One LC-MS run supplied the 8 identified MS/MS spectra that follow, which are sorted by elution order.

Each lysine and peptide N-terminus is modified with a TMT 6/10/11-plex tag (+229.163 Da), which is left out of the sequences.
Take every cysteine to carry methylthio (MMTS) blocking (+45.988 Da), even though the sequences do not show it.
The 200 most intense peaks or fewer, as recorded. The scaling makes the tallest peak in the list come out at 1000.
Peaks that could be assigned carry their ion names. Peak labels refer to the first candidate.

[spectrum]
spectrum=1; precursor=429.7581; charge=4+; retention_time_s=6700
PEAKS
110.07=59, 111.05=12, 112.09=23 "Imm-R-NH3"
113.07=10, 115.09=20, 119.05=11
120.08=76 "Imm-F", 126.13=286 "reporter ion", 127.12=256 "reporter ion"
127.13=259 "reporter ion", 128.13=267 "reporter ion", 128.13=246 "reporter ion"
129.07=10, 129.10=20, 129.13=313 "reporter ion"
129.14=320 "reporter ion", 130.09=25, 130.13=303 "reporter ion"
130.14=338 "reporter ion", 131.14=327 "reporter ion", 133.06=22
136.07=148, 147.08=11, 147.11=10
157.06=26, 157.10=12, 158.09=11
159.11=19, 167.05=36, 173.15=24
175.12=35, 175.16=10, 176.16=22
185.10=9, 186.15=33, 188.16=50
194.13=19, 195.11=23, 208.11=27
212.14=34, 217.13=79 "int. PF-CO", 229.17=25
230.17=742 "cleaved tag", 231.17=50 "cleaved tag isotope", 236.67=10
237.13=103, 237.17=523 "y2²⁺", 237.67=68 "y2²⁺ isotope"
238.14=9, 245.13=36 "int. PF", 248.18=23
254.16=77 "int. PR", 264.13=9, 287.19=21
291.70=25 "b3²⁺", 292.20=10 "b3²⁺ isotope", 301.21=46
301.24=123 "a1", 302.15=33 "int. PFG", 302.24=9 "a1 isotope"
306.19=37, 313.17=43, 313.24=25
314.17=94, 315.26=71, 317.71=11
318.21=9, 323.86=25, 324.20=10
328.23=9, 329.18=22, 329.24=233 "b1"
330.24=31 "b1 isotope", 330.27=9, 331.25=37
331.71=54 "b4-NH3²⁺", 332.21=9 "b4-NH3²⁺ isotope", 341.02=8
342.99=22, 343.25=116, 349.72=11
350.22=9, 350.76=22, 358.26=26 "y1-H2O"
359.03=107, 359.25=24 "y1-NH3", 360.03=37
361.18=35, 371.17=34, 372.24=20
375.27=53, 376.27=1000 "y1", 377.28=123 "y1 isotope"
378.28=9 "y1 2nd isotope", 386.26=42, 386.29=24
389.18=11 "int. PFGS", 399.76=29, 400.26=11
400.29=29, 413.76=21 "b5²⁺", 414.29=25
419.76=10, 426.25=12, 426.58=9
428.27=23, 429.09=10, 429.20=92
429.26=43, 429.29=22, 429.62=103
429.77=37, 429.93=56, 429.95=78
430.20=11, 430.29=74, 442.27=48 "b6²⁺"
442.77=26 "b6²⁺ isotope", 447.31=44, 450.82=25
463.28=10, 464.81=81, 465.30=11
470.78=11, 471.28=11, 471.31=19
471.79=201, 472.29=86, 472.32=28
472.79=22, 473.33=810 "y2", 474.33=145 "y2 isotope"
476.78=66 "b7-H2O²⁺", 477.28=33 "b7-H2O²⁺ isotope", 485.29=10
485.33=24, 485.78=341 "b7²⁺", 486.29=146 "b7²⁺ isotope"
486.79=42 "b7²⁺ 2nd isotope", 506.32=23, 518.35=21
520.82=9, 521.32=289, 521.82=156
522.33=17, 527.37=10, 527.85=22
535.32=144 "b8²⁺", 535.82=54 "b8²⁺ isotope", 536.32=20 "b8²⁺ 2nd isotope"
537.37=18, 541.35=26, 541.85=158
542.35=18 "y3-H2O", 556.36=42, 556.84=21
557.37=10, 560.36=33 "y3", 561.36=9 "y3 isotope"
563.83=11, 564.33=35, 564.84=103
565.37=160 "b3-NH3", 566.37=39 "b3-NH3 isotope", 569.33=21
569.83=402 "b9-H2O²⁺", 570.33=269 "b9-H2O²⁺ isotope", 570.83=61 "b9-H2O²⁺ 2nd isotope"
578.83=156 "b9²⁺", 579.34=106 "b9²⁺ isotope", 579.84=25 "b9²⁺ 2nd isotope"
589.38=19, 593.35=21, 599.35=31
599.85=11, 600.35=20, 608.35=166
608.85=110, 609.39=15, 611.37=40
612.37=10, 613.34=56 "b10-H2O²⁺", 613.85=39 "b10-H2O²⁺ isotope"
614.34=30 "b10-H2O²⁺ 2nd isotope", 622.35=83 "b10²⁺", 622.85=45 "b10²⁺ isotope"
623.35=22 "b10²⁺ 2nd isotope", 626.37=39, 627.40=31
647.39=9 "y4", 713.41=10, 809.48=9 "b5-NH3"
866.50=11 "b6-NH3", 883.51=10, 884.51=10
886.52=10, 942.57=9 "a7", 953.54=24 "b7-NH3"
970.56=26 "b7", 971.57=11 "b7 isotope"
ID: VPRPFGSVSSPK
Confidence: 99%
Other candidates: nothing close

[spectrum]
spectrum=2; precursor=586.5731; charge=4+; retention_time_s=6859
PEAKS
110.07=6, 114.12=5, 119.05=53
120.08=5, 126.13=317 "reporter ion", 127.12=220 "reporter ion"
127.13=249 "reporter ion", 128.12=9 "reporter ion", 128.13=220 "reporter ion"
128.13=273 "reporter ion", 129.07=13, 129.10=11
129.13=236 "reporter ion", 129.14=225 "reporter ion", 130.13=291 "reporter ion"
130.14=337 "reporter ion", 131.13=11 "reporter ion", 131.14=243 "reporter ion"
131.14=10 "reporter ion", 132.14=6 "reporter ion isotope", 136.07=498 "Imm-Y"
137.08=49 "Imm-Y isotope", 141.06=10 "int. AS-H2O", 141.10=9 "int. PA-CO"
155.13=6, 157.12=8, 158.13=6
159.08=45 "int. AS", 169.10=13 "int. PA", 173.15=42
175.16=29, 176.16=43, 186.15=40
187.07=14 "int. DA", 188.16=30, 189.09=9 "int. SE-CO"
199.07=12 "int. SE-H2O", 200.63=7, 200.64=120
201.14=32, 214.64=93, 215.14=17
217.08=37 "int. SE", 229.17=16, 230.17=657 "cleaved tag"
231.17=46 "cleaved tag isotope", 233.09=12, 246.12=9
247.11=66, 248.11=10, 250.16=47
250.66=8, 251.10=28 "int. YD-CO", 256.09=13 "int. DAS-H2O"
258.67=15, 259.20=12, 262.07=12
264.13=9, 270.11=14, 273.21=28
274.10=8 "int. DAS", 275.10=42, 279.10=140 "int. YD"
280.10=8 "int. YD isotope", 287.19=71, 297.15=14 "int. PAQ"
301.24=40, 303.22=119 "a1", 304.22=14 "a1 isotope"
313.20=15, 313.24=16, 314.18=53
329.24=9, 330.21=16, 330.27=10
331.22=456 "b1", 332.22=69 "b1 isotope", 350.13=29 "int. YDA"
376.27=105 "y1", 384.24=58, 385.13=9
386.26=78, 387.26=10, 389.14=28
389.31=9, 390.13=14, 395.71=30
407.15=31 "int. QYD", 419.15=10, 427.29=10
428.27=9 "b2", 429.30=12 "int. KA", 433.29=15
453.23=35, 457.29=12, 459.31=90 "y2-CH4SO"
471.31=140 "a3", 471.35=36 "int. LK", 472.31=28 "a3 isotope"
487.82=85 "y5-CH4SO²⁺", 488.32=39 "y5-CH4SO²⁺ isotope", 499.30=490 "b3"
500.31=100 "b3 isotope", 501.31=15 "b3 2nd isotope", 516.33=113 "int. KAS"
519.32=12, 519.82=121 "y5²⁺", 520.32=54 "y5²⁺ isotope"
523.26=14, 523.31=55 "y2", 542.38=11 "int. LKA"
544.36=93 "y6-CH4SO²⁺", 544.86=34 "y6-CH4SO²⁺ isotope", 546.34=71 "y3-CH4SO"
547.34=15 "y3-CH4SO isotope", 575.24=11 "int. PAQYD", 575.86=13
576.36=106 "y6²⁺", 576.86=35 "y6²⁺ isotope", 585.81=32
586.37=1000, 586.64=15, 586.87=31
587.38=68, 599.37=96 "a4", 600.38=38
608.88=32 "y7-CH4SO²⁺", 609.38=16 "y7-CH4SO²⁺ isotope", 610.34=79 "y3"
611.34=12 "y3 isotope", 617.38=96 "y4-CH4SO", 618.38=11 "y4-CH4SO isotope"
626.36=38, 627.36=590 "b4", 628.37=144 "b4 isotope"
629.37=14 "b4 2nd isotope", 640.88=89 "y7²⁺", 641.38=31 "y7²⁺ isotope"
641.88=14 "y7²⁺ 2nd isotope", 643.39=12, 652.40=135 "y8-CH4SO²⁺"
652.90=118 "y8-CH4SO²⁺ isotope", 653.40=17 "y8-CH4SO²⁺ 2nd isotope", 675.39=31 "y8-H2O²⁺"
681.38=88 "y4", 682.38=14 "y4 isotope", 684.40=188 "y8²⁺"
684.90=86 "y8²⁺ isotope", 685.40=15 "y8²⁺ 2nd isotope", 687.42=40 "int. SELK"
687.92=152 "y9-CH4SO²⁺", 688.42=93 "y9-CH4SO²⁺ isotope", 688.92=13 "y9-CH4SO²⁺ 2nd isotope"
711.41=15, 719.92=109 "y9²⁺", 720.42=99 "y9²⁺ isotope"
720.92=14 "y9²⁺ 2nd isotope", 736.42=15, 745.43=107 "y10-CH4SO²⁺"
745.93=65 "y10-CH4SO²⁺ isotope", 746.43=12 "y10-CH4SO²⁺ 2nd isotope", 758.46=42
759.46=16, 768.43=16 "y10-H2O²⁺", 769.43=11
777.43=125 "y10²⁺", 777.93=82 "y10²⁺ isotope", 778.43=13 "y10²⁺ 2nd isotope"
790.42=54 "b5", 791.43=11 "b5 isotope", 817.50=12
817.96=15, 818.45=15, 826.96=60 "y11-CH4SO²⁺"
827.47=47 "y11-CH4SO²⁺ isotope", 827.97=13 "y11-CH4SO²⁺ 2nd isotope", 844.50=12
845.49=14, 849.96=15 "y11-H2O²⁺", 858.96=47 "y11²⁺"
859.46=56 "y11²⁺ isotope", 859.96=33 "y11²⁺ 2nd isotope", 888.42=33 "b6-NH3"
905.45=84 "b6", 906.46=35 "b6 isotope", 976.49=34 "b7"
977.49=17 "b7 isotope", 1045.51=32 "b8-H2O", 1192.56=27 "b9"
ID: TPAQYDASELKASM[Oxidation]K
Confidence: 99%
Other candidates: nothing close

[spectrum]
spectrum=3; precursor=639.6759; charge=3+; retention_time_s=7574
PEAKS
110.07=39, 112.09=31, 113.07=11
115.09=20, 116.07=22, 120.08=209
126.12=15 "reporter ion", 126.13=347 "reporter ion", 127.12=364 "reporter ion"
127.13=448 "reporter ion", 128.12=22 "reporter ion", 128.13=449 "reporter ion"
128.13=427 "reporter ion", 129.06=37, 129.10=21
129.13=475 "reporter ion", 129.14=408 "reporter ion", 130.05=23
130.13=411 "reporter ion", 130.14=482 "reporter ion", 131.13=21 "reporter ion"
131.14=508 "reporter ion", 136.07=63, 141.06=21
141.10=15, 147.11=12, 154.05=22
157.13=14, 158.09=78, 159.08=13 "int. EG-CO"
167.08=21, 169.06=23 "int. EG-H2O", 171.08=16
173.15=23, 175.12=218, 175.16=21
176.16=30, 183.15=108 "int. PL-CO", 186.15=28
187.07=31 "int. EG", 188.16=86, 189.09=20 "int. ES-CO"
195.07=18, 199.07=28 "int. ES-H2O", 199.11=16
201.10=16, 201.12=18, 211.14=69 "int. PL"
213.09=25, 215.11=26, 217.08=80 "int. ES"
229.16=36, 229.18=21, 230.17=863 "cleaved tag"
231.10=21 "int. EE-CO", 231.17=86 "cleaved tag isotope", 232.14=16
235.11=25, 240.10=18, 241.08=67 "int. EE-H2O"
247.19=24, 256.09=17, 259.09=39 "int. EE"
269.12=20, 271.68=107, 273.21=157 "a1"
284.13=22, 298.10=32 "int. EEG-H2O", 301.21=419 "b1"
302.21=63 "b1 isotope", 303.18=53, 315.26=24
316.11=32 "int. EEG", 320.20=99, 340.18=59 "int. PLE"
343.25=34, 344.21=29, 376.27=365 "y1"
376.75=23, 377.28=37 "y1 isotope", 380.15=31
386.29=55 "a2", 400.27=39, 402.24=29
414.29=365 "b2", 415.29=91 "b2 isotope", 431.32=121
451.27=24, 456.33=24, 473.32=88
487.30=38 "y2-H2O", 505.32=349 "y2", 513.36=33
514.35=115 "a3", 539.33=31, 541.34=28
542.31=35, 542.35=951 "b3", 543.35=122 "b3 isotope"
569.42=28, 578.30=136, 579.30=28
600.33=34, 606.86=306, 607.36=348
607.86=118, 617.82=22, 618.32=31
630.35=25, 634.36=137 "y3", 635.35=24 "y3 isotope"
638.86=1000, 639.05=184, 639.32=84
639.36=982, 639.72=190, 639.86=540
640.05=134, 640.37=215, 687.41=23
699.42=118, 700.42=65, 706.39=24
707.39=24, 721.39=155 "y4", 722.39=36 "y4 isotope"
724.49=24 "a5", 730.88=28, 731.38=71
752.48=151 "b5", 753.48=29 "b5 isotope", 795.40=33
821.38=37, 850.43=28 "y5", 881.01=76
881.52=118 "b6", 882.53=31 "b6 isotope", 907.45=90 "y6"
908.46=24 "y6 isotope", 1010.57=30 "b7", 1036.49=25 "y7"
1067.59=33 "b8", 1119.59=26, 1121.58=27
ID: ALQPLEEGESEEK
Confidence: 99%
Other candidates: nothing close

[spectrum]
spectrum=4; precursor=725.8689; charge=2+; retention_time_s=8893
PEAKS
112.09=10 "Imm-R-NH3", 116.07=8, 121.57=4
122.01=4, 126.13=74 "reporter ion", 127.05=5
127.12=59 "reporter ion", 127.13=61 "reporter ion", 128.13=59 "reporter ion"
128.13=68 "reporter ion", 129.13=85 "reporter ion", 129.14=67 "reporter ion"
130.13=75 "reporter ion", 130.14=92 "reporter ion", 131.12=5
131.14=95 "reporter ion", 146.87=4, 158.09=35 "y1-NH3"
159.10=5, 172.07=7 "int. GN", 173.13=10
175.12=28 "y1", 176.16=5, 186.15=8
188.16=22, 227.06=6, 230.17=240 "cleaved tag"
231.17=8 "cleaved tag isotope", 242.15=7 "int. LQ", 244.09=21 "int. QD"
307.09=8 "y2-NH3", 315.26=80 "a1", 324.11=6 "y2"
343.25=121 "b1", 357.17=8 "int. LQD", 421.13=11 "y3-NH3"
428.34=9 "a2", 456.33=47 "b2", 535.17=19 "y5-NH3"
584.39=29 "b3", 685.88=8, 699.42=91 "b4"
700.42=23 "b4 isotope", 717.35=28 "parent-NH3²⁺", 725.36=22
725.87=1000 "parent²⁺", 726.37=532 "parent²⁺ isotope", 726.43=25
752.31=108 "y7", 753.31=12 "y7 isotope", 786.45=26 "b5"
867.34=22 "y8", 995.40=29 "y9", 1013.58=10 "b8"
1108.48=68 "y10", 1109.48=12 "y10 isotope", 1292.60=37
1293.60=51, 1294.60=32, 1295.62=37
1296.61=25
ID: ILQDSLGGNCR
Confidence: 99%
Other candidates: nothing close

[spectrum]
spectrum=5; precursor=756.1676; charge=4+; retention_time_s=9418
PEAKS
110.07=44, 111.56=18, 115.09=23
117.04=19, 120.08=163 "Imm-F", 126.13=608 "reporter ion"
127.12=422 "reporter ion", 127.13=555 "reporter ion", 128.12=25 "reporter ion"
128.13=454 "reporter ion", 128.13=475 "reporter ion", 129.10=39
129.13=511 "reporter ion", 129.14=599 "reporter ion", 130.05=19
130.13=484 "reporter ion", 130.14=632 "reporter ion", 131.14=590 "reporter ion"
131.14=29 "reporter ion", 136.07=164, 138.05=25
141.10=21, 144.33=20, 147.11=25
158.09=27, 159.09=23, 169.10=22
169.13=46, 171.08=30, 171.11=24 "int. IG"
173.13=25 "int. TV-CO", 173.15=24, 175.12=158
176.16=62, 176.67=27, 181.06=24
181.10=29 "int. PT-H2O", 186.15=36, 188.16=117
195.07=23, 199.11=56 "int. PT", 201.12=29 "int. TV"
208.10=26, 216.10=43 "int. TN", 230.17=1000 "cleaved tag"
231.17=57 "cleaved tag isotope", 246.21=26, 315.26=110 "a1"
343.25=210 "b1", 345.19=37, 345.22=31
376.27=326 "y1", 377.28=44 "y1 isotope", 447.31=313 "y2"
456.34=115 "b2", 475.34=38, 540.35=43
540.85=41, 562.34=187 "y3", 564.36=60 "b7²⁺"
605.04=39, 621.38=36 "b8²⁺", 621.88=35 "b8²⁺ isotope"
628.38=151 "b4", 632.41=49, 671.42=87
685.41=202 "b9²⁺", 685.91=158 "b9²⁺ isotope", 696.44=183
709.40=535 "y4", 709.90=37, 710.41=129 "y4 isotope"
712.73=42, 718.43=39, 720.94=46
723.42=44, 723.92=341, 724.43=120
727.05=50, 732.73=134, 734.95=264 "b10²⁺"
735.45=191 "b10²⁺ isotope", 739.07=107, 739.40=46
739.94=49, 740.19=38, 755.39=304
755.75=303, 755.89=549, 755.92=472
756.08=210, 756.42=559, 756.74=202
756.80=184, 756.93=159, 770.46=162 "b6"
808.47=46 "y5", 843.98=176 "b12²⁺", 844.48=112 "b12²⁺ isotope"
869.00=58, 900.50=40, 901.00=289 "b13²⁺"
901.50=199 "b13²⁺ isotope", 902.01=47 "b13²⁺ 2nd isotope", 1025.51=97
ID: LIGDAAKNQVAM[Oxidation]NPTNTVFDAK
Confidence: 99%
Other candidates: nothing close

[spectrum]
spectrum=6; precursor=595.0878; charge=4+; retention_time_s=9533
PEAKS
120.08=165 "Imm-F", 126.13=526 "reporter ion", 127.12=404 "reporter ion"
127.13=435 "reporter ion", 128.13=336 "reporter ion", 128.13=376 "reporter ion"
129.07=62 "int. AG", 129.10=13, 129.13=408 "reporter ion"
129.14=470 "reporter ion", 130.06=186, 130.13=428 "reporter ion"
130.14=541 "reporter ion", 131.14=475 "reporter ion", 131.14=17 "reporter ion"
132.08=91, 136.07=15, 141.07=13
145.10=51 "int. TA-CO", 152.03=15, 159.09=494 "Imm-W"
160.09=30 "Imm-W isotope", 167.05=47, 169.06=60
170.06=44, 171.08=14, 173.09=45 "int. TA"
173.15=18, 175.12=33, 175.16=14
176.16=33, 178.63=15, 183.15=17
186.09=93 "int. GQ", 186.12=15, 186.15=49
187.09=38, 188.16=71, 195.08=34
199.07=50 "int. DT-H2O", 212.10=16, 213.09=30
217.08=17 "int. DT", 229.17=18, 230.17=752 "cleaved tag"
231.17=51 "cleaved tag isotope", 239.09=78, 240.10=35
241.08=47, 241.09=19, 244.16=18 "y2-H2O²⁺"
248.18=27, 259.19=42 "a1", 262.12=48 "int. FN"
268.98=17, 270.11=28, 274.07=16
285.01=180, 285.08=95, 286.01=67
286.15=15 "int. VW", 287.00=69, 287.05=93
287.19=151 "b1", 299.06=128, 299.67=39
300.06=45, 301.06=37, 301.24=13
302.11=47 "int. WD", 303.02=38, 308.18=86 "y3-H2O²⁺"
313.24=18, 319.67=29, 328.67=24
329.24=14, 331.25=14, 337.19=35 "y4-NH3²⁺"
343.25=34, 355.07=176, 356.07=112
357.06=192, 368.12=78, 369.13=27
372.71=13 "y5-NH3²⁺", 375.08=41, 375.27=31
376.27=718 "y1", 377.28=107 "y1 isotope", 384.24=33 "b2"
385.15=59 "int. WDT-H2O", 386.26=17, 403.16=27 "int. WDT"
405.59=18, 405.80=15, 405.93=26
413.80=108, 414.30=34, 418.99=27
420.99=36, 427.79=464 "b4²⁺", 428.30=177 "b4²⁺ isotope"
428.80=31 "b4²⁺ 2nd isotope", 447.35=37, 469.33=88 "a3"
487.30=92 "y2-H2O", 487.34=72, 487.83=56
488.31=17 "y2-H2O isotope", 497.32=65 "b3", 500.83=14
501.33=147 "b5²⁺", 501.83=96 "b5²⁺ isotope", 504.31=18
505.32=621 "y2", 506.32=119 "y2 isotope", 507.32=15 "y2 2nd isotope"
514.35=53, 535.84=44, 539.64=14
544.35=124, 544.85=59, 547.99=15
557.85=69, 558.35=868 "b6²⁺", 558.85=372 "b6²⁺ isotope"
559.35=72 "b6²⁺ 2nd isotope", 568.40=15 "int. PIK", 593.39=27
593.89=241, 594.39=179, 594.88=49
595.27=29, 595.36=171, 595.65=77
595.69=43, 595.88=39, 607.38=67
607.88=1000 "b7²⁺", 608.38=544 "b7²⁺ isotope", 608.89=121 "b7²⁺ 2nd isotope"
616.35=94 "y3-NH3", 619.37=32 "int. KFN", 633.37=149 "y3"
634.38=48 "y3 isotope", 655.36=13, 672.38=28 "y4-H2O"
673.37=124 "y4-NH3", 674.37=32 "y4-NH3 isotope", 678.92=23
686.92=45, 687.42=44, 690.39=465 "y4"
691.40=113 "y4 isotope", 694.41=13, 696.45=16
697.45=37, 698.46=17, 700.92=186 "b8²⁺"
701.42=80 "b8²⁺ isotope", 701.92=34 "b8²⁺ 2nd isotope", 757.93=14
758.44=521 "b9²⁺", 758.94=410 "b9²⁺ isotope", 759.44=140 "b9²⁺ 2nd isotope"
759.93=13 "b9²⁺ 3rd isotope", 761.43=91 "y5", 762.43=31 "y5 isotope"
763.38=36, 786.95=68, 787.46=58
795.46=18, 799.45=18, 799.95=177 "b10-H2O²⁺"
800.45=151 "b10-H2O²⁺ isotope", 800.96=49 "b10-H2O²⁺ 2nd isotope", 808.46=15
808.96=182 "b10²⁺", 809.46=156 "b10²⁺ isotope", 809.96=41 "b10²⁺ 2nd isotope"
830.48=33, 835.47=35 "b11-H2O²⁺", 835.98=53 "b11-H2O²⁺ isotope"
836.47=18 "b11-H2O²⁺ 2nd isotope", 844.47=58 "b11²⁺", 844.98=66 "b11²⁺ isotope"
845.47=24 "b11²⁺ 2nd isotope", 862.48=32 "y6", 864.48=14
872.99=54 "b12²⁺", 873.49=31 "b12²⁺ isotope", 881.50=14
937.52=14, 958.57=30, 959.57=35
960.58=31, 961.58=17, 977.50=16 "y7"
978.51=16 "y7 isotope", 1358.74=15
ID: GPIKFNVWDTAGQEK
Confidence: 99%
Other candidates: nothing close

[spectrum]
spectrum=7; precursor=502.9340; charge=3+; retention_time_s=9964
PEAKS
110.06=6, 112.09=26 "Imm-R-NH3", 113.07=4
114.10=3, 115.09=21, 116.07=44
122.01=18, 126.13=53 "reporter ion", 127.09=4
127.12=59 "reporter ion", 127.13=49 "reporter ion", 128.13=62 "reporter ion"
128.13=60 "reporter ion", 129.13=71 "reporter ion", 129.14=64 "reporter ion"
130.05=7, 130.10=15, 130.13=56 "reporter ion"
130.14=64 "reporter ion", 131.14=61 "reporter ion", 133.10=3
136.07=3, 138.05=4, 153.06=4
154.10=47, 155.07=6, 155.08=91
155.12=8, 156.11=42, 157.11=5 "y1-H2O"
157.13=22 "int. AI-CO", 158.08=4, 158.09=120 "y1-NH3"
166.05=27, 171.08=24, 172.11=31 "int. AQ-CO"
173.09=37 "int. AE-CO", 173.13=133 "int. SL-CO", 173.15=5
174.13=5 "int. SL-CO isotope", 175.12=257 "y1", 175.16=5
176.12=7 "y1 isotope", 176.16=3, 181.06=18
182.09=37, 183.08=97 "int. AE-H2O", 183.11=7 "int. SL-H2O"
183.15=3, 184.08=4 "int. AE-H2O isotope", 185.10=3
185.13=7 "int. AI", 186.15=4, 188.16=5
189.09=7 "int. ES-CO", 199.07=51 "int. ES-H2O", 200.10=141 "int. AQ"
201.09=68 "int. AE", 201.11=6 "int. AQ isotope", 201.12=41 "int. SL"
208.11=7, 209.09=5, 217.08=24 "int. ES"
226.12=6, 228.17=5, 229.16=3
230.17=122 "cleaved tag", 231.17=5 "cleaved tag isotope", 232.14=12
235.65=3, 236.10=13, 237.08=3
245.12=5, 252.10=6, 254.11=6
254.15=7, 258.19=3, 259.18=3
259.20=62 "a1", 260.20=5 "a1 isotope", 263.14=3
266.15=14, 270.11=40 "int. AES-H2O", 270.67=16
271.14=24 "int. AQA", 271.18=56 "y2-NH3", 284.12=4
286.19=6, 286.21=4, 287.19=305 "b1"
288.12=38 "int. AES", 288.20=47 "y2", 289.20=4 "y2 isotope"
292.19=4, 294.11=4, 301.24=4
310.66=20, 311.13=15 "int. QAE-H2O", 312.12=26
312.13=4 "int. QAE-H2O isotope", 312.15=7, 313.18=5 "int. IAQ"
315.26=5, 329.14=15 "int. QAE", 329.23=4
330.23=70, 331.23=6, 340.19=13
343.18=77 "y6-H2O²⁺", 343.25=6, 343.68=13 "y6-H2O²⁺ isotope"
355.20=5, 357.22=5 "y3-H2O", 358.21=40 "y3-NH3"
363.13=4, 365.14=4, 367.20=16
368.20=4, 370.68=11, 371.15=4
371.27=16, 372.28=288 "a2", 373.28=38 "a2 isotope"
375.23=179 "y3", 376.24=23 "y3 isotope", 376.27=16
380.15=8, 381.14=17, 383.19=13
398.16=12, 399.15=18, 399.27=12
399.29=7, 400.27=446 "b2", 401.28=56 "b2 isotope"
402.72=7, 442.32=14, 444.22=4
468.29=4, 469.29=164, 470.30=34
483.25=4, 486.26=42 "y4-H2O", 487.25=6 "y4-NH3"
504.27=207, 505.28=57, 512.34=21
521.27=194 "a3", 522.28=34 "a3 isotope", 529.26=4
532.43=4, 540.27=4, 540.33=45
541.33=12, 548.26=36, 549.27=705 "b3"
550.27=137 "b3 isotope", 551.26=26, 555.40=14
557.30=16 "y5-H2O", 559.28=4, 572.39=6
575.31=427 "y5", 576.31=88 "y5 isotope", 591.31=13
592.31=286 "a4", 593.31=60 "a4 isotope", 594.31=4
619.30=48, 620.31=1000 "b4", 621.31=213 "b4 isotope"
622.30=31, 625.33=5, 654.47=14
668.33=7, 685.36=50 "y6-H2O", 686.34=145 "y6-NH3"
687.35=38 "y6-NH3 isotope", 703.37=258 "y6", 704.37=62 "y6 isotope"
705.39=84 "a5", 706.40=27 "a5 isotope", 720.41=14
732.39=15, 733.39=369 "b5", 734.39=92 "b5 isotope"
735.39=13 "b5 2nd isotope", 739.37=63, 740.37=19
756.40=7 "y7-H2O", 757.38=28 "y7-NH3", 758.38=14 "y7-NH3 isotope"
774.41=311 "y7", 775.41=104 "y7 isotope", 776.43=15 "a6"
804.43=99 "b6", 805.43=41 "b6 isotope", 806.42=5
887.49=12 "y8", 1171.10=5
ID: GLCAIAQAESLR
Confidence: 99%
Other candidates: nothing close

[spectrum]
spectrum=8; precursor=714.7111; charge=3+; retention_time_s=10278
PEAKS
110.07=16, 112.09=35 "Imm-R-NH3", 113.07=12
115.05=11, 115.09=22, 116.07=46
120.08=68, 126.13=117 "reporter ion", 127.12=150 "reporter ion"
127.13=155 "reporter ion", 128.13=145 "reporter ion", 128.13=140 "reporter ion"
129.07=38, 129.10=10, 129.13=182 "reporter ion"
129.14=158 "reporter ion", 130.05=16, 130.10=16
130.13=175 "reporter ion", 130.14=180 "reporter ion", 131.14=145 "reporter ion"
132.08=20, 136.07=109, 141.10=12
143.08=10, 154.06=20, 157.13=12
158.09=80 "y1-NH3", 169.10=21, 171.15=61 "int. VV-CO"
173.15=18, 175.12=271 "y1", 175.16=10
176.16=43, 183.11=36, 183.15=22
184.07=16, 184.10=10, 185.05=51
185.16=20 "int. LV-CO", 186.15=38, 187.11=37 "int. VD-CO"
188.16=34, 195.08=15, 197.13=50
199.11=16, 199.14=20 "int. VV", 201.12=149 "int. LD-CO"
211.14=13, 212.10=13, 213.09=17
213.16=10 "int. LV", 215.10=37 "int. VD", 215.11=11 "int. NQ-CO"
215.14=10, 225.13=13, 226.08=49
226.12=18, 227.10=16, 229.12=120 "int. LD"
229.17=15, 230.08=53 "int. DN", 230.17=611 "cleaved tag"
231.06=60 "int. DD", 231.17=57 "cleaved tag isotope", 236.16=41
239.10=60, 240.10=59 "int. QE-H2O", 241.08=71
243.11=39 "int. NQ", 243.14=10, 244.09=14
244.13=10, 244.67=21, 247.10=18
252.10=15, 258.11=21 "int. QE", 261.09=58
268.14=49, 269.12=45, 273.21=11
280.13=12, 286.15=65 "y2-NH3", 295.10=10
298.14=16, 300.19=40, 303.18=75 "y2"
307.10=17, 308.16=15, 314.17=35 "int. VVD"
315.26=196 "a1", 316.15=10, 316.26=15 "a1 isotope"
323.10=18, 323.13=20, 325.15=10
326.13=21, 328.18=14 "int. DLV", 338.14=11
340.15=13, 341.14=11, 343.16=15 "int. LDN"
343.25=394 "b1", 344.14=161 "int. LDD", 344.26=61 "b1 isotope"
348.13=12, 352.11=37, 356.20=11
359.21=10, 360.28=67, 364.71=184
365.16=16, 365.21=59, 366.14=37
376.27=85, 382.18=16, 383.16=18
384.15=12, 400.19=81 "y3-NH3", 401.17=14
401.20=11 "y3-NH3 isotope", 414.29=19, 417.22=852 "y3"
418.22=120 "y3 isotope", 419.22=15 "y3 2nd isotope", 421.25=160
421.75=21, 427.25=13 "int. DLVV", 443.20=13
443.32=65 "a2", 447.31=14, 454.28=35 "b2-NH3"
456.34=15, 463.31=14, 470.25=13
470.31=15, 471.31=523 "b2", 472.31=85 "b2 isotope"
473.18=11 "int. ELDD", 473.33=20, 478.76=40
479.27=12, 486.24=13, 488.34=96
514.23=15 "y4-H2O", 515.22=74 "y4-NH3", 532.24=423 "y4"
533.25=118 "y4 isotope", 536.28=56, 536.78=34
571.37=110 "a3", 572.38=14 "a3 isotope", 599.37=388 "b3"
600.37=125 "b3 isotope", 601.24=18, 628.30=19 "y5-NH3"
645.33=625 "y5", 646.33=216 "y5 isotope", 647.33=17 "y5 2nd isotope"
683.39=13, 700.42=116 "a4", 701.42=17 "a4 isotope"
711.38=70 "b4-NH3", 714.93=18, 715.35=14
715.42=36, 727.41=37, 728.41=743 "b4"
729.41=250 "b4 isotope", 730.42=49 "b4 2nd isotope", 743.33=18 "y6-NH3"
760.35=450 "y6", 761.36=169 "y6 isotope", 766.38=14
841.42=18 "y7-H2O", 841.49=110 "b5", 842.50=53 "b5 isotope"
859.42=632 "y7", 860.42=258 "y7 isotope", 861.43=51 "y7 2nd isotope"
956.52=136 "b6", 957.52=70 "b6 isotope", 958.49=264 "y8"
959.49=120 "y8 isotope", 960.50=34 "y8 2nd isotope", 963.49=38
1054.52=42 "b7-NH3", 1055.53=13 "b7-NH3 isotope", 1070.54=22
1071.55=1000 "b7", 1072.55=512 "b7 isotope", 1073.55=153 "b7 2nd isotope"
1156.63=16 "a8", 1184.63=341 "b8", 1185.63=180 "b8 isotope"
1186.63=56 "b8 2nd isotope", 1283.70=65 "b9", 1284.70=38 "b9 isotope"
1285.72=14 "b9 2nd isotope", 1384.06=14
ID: LQQELDDLVVDLDNQR
Confidence: 99%
Other candidates: nothing close

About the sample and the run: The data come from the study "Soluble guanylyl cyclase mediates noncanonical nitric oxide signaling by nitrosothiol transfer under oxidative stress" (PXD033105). Species listed for the study: Mus musculus and Rattus norvegicus. Proteolysis was carried out with trypsin. Which instrument? Q Exactive HF.